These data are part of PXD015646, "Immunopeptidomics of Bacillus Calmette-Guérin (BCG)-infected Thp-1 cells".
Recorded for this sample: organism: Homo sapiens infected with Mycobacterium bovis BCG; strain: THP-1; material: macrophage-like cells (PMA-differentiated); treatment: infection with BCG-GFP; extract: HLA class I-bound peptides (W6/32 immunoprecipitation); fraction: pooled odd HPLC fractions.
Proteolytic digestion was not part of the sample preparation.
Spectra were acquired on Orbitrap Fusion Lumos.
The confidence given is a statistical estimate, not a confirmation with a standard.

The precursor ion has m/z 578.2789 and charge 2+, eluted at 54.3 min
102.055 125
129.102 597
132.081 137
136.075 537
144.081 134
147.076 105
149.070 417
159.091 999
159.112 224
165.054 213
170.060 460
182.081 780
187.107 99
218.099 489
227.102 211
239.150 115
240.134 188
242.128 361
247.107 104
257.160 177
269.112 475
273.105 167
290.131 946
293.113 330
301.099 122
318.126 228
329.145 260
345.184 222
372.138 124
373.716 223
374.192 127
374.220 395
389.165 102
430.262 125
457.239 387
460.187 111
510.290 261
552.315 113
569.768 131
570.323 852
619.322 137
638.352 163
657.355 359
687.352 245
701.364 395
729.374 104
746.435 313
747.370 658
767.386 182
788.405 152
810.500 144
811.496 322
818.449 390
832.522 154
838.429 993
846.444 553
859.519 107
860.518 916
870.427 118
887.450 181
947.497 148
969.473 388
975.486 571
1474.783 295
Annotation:
182.08	y1 +Y
269.11	y2 +S
510.29	y4 +KI
638.35	y5 +Q
767.39	y6 +E
838.43	y7 +A
969.47	y8 +M
318.13	b2 +WM
389.17	b3 +A
887.45	b7
870.43	b7-NH3
290.13	a2
569.77	prec-NH3 2+
329.15	AEQ internal
457.24	AEQK internal
460.19	MAEQ internal
102.06	Imm-E
136.08	Imm-Y
159.09	Imm-W
Candidates:
- WMAEQKISY (prob. 0.99)
Calculated mass: 1154.5430 Da
Precursor error: +0.2 ppm
Explained intensity: 37%
Observed mass: 1154.543 Da
Order not shown by the fragments: K6-I7